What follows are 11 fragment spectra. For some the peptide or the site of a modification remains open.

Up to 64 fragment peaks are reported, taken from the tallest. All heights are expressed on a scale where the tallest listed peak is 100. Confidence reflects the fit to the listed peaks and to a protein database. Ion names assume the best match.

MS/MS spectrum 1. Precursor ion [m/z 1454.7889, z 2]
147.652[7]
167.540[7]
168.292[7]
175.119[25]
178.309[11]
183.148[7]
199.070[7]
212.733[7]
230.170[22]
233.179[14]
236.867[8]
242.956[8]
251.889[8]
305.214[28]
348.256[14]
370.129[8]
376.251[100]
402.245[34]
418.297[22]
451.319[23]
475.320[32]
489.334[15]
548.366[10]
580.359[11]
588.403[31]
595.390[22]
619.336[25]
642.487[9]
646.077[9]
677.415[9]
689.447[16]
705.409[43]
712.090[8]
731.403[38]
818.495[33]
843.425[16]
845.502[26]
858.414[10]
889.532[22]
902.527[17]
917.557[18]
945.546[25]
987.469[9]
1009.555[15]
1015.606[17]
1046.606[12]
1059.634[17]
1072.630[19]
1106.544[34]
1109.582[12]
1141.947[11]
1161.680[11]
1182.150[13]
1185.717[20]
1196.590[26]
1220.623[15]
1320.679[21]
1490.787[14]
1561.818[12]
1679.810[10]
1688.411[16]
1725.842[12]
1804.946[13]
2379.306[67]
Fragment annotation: 451.319 y1, 580.359 y2, 1196.590 y7, 376.251 b1, 619.336 b3, 845.502 b5, 902.527 b6, 1015.606 b7, 1072.630 b8, 1185.717 b9, 348.256 a1, 305.214 tag ion
Candidate: [+304.2071]-AENIIGLGLPDTTIPIEC[+45.9877]QEK[+304.2071] (prob. 0.90)

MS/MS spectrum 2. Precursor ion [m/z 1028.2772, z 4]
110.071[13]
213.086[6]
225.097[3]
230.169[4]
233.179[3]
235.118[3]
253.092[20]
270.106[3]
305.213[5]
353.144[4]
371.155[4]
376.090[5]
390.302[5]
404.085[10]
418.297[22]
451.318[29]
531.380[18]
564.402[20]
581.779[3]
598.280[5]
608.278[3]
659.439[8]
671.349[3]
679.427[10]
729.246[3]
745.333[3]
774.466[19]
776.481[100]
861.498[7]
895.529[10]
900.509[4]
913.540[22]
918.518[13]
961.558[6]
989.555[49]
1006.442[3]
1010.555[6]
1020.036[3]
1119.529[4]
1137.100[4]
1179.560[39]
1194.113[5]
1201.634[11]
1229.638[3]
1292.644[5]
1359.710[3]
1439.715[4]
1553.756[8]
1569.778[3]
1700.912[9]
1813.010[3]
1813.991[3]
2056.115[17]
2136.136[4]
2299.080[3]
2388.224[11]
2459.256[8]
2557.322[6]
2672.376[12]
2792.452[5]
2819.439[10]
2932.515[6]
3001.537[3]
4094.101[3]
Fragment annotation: 451.318 y1, 564.402 y2, 679.427 y3, 776.481 y4, 913.540 y5, 1179.560 y7, 1292.644 y8, 1439.715 y9, 1553.756 y10, 418.297 b1, 531.380 b2, 659.439 b3, 774.466 b4, 861.498 b5, 918.518 b6, 989.555 b7, 1201.634 b9, 1359.710 b11, 1813.010 b15, 1194.113 b20^2, 1229.638 b21^2, 2557.322 b22, 895.529 y5-18, 1010.555 y6-18, 900.509 b6-18, 390.302 a1, 961.558 a7, 213.086 PD internal, 225.097 HD-28 internal, 235.118 HP internal, 253.092 HD internal, 270.106 PDG internal, 371.155 PDGT internal, 404.085 C[+47.9847]DH internal, 598.280 PDGTLN internal, 110.071 Imm-H, 305.213 tag ion
Candidate: [+304.2071]-LLQDSGAPDGTLNIIHGQHDAVNFIC[+47.9847]DHPDIK[+304.2071] (prob. 0.40)

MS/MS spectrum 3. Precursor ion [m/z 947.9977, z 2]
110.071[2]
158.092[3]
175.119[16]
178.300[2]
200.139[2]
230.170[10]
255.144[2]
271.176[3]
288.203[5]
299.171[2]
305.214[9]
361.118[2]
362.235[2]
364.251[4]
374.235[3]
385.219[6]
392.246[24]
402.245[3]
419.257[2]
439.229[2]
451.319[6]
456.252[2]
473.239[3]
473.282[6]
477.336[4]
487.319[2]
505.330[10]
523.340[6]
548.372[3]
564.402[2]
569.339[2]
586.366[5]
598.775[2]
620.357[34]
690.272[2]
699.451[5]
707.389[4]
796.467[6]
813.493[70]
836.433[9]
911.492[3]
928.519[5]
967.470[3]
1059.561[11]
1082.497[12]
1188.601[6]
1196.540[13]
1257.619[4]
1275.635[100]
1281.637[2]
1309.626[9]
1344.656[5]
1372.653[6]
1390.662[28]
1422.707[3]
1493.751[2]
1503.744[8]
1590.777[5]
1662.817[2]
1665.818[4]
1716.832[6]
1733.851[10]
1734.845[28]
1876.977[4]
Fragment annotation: 175.119 y1, 288.203 y2, 402.245 y3, 473.282 y4, 586.366 y5, 699.451 y6, 813.493 y7, 928.519 y8, 1059.561 y9, 1188.601 y10, 1275.635 y11, 1390.662 y12, 1503.744 y13, 392.246 b1, 505.330 b2, 620.357 b3, 707.389 b4, 836.433 b5, 967.470 b6, 1082.497 b7, 1196.540 b8, 1309.626 b9, 1422.707 b10, 1493.751 b11, 158.092 y1-17, 271.176 y2-17, 385.219 y3-17, 456.252 y4-17, 569.339 y5-17, 796.467 y7-17, 911.492 y8-17, 1257.619 y11-18, 1372.653 y12-18, 487.319 b2-18, 364.251 a1, 477.336 a2, 1281.637 a9, 299.171 LAN internal, 361.118 MDN internal, 305.214 tag ion
Candidate: [TMTpro]-SLN[Deamidated]SEMDNILANLR (prob. 0.99)
Elemental formula: C73[13C]7H136N20[15N]2O28S | Explained intensity: 80% | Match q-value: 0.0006 | Order taken from the database: none

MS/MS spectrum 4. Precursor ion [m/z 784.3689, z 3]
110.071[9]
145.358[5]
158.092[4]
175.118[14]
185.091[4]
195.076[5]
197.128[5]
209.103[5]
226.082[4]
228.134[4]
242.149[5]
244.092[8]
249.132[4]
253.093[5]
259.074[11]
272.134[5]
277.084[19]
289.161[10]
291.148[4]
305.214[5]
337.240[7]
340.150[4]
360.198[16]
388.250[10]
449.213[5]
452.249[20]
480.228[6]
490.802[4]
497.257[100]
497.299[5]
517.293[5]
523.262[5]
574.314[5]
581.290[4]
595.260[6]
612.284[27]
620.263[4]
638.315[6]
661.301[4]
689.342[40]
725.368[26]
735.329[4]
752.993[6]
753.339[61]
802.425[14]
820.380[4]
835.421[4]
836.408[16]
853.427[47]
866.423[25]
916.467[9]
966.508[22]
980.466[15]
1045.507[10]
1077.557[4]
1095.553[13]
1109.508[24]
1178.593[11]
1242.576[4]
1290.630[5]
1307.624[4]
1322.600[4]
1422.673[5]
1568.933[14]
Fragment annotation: 175.118 y1, 289.161 y2, 1242.576 y10, 452.249 b1, 581.290 b2, 638.315 b3, 753.339 b4, 866.423 b5, 980.466 b6, 1109.508 b7, 158.092 y1-17, 272.134 y2-17, 517.293 b2-64, 574.314 b3-64, 689.342 b4-64, 735.329 b4-18, 802.425 b5-64, 916.467 b6-64, 1045.507 b7-64, 110.071 Imm-H, 305.214 tag ion
Candidate: [TMTpro]-M[Oxidation]EGDLNEMEIQLN[Deamidated]HSNR (prob. 0.60); else [TMTpro]-M[Oxidation]EGDLNEMEIQ[Deamidated]LNHSNR (prob. 0.25)

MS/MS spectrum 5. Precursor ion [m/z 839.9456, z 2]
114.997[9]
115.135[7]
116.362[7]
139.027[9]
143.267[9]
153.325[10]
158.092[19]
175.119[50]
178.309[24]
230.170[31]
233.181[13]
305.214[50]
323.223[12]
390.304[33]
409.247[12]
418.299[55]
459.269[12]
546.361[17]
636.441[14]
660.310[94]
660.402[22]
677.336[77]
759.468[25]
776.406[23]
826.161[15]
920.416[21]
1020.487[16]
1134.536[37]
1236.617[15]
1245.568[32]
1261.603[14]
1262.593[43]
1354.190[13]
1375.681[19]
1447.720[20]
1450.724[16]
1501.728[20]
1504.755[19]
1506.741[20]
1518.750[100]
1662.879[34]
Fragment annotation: 175.119 y1, 459.269 y4, 677.336 y5, 920.416 y8, 1261.603 y11, 418.299 b1, 546.361 b2, 660.402 b3, 759.468 b4, 1504.755 b11, 158.092 y1-17, 660.310 y5-17, 390.304 a1, 305.214 tag ion
Candidate: [TMTpro]-LQNVGADW[Dioxidation]VNAR (prob. 0.90)
Elemental formula: C66[13C]7H116N20[15N]2O23 | Explained intensity: 47% | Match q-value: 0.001 | Order taken from the database: G5-D7, V9-A11

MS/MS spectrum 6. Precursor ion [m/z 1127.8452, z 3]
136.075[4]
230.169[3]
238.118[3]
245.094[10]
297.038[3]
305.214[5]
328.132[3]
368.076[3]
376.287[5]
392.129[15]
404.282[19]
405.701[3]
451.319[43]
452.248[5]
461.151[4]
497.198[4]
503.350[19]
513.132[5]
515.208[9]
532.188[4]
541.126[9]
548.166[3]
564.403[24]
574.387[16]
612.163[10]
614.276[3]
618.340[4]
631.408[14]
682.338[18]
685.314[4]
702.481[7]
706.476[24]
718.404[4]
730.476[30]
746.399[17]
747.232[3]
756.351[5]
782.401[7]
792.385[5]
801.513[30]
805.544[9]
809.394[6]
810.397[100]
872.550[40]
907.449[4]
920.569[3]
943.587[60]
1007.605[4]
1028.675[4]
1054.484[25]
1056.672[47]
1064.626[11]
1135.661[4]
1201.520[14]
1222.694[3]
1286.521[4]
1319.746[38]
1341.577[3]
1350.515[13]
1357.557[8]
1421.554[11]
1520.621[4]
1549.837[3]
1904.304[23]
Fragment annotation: 451.319 y1, 564.403 y2, 706.476 y4, 805.544 y5, 920.569 y6, 1007.605 y7, 1064.626 y8, 1135.661 y9, 1222.694 y10, 1319.746 y11, 1549.837 y13, 452.248 b1, 682.338 b3, 810.397 b4, 907.449 b5, 1201.520 b7, 1350.515 b8, 1421.554 b9, 1341.577 y22-18^2, 618.340 b3-64, 746.399 b4-64, 792.385 b4-18, 1286.521 b8-64, 1357.557 b9-64, 1520.621 b10-64, 782.401 a4, 392.129 PM[+31.9898]M internal, 515.208 PSAGSD internal, 541.126 PM[+31.9898]MC[+45.9877] internal, 612.163 PM[+31.9898]MC[+45.9877]A internal, 136.075 Imm-Y, 305.214 tag ion
Candidate: [+304.2071]-M[+15.9949]TEQPM[+31.9898]MC[+45.9877]AYC[+45.9877]VTEPSAGSDVAAIK[+304.2071] (prob. 0.25); else [+304.2071]-M[+15.9949]TEQPMM[+31.9898]C[+45.9877]AYC[+45.9877]VTEPSAGSDVAAIK[+304.2071] (prob. 0.15)
The fragments leave the site open.

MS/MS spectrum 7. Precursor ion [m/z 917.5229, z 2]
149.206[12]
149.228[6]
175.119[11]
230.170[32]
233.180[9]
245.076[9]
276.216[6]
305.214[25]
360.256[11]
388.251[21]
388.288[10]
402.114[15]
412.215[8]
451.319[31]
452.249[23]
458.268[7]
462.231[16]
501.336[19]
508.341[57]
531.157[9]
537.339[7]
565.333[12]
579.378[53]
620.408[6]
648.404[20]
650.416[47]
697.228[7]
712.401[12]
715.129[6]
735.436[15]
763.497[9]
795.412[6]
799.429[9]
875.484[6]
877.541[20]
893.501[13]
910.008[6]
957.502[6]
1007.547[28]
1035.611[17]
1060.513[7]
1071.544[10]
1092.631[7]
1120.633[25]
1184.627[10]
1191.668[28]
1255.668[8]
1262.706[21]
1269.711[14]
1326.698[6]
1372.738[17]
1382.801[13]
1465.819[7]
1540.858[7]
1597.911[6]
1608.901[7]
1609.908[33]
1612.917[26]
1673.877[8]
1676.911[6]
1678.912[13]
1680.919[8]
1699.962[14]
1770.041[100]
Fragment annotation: 451.319 y1, 508.341 y2, 579.378 y3, 650.416 y4, 763.497 y5, 877.541 y6, 1035.611 y8, 1269.711 y10, 1382.801 y11, 452.249 b1, 565.333 b2, 712.401 b3, 799.429 b4, 957.502 b6, 1071.544 b7, 1184.627 b8, 1255.668 b9, 1326.698 b10, 501.336 b2-64, 648.404 b3-64, 735.436 b4-64, 893.501 b6-64, 1007.547 b7-64, 1120.633 b8-64, 1191.668 b9-64, 1262.706 b10-64, 537.339 a2, 305.214 tag ion
Candidate: [TMTpro]-M[Oxidation]LFSGTNIAAGK[TMTpro] (prob. 0.99)
Elemental formula: C69[13C]14H138N16[15N]4O23S | Explained intensity: 54% | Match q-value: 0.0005 | Order taken from the database: G5-T6

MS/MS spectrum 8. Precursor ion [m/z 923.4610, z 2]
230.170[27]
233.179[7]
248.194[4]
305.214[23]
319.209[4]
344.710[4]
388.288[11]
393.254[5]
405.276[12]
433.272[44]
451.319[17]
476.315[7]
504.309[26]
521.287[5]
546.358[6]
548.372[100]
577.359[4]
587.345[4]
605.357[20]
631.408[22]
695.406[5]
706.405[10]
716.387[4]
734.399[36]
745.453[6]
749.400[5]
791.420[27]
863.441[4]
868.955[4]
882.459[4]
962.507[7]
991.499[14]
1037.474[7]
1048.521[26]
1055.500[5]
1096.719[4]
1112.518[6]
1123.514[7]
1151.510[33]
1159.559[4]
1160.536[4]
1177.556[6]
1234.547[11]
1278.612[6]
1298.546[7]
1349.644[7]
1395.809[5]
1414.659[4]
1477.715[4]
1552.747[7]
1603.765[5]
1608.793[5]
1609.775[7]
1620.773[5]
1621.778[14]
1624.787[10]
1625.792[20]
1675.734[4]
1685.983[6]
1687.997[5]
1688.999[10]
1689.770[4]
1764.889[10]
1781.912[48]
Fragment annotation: 451.319 y1, 548.372 y2, 695.406 y3, 1055.500 y6, 1112.518 y7, 433.272 b1, 504.309 b2, 605.357 b3, 734.399 b4, 791.420 b5, 1037.474 b7, 1151.510 b8, 1298.546 b9, 631.408 y3-64, 745.453 y4-64, 991.499 y6-64, 1048.521 y7-64, 1177.556 y8-64, 1278.612 y9-64, 1349.644 y10-64, 587.345 b3-18, 716.387 b4-18, 1234.547 b9-64, 405.276 a1, 476.315 a2, 577.359 a3, 706.405 a4, 1123.514 a8, 305.214 tag ion
Candidate: [+304.2071]-QATEGPC[+45.9877]NM[+15.9949]PK[+304.2071] (prob. 0.90)

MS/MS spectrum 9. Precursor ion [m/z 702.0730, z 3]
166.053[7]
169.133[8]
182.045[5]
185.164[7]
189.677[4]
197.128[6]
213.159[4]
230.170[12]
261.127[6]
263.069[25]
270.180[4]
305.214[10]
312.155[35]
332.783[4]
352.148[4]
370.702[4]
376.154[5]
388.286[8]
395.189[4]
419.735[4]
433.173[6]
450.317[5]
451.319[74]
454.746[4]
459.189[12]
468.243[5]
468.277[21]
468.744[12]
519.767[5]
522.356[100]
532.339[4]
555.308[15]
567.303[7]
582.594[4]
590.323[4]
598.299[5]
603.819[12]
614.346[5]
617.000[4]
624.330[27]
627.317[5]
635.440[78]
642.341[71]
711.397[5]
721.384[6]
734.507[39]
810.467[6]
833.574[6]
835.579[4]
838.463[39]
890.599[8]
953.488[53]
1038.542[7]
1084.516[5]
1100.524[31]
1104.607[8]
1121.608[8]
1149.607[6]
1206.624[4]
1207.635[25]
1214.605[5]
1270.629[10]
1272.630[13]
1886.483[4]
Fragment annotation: 451.319 y1, 522.356 y2, 635.440 y3, 734.507 y4, 833.574 y5, 890.599 y6, 468.277 b1, 555.308 b2, 642.341 b3, 838.463 b5, 953.488 b6, 1100.524 b7, 1270.629 b9, 624.330 b3-18, 721.384 b4-18, 1149.607 b8-64, 1206.624 b9-64, 614.346 a3, 810.467 a5, 169.133 PV-28 internal, 185.164 VL-28 internal, 197.128 PV internal, 213.159 VL internal, 261.127 M[Oxidation]L internal, 263.069 DM[Oxidation] internal, 270.180 LGV internal, 312.155 PVD internal, 376.154 DM[Oxidation]L internal, 433.173 DM[Oxidation]LG internal, 459.189 PVDM[Oxidation] internal, 305.214 tag ion, 1207.635 b9-64 13C
Candidate: [TMTpro]-YSSPVDM[Oxidation]LGVVLAK[TMTpro] via the M+1 peak (prob. 0.99)
Elemental formula: C83[13C]14H161N17[15N]4O27S | Explained intensity: 80% | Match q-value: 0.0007 | Order taken from the database: P4-V5

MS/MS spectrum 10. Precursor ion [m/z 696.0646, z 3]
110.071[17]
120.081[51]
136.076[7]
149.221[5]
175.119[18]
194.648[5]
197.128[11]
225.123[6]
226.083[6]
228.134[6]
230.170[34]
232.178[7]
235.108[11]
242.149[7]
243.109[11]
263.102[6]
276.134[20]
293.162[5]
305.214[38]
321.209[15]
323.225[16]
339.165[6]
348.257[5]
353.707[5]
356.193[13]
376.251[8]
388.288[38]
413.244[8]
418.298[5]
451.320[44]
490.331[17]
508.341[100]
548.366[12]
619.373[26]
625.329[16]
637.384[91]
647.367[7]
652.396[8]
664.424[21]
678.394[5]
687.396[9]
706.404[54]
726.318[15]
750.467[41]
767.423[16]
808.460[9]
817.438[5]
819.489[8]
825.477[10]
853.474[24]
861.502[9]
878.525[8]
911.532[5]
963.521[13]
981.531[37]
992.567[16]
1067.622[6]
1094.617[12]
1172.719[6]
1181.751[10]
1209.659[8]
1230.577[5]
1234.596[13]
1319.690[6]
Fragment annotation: 451.320 y1, 508.341 y2, 637.384 y3, 750.467 y4, 878.525 y5, 992.567 y6, 490.331 b2, 706.404 b4, 353.707 b4^2, 853.474 b5, 981.531 b6, 1094.617 b7, 619.373 y3-18, 861.502 y5-17, 963.521 b6-18, 1319.690 b9-17, 825.477 a5, 228.134 LN internal, 235.108 DF-28 internal, 242.149 QL internal, 243.109 NQ internal, 263.102 DF internal, 276.134 FQ internal, 356.193 QLN internal, 120.081 Imm-F, 305.214 tag ion
Candidate: K[TMTpro]GTDFQLNQLEGK[TMTpro] (prob. 0.95)
Elemental formula: C80[13C]14H154N20[15N]4O28 | Explained intensity: 63% | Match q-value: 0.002 | Order taken from the database: K1-G2, T3-D4

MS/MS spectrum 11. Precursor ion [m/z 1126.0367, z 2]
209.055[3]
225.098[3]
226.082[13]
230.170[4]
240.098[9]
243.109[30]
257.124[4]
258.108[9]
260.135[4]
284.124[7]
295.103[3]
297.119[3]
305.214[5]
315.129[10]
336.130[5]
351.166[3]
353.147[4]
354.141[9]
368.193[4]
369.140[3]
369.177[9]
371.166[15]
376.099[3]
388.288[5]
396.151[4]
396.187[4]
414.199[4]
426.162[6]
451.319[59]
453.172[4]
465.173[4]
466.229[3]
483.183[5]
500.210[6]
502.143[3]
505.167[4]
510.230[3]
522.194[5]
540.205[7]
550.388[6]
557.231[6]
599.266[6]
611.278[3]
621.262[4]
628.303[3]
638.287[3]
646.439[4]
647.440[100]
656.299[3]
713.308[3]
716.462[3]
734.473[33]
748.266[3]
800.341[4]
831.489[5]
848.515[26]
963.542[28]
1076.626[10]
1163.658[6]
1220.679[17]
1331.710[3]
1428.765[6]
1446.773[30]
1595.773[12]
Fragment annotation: 451.319 y1, 550.388 y2, 647.440 y3, 734.473 y4, 848.515 y5, 963.542 y6, 1076.626 y7, 1163.658 y8, 1220.679 y9, 1446.773 y11, 1595.773 y12, 243.109 b2, 371.166 b3, 500.210 b4, 557.231 b5, 656.299 b6, 716.462 y4-18, 831.489 y5-17, 1331.710 y10-18, 1428.765 y11-18, 225.098 b2-18, 226.082 b2-17, 354.141 b3-17, 483.183 b4-17, 540.205 b5-17, 638.287 b6-18, 628.303 a6, 240.098 QE-18 internal, 257.124 QQ internal, 258.108 QE internal, 284.124 PEG internal, 297.119 QEG-18 internal, 315.129 QEG internal, 376.099 C[+45.9877]PE internal, 414.199 QEGV internal, 599.266 PEGSID internal, 305.214 tag ion
Candidate: NQQEGVC[+45.9877]PEGSIDNSPVK[+304.2071] (prob. 0.90)

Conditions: In terms of species, the sample is from Mus musculus. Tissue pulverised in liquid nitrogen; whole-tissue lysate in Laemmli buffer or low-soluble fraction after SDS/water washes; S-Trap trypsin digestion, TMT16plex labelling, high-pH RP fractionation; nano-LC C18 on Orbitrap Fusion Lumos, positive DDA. The protease used was trypsin. The instrument in this experiment was Orbitrap Fusion Lumos.